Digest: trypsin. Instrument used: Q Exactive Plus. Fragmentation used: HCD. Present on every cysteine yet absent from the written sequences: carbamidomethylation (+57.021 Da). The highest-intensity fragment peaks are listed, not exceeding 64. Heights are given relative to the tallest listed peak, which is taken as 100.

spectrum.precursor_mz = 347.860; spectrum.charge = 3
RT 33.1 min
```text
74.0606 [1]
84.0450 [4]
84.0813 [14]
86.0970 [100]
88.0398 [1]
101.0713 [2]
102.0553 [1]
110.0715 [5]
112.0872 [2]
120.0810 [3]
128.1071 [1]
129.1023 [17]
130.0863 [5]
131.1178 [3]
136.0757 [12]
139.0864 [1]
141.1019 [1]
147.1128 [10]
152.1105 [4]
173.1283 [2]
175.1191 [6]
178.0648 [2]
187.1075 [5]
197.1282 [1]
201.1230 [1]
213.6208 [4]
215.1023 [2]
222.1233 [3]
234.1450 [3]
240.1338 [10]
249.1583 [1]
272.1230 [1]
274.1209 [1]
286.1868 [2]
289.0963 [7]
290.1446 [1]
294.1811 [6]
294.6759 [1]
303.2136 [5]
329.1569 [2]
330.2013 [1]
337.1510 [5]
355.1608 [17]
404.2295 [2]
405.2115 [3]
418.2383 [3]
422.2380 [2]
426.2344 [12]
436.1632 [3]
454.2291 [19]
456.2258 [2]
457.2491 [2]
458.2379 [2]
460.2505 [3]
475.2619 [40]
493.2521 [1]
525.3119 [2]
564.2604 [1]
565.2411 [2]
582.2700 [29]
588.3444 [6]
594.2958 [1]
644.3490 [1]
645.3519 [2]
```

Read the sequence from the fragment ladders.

For precursor m/z 347.860 and charge 3+: neutral mass 1040.558 Da.

The y ladder begins at 19.018 (water plus a proton) and is read from the C-terminus:
y1 147.1128: +128.0950 = K
y2 303.2136: +156.1008 = R
y3 418.2383: +115.0247 = D
y4 475.2619: +57.0236 = G
y5 588.3444: +113.0825 = L/I
What is left from the last y ion to MH+: 453.22 = unidentified residues

b series, N-terminal end first, starting from the mass of a proton (1.007):
b ion 240.1338: +239.1265 = unidentified residues
b ion 355.1608: +115.0270 = D
b ion 454.2291: +99.0683 = V

That gives [239.1265]DVLGDRK; these steps do not settle the rest. Each L may be isoleucine.

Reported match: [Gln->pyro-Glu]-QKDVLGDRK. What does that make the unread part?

[Gln->pyro-Glu]-QK accounts for the 239.1265 gap (calc. 239.127).
Its calculated mass is 1040.561 Da, and the precursor gives 1040.558.

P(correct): 0.99
Peak assignments: 86.10 [immonium L/I], 475.26 [y4], 454.23 [b4], 355.16 [b3], 129.10 [y1-H2O], 84.08 [immonium K-NH3], 426.23 [a4], 240.13 [b2], 147.11 [y1], 588.34 [y5], 303.21 [y2], 130.09 [y1-NH3], 187.11 [int. DV-CO], 337.15 [b3-H2O], 84.05 [a1], 152.11 [y2^2], 222.12 [b2-H2O], 418.24 [y3], 329.16 [int. GDR], 215.10 [int. DV], 458.24 [y4-NH3], 286.19 [y2-NH3], 457.25 [y4-H2O], 101.07 [immonium Q], 112.09 [immonium R-NH3], 74.06 [y1^2], 294.68 [y5^2], 88.04 [immonium D]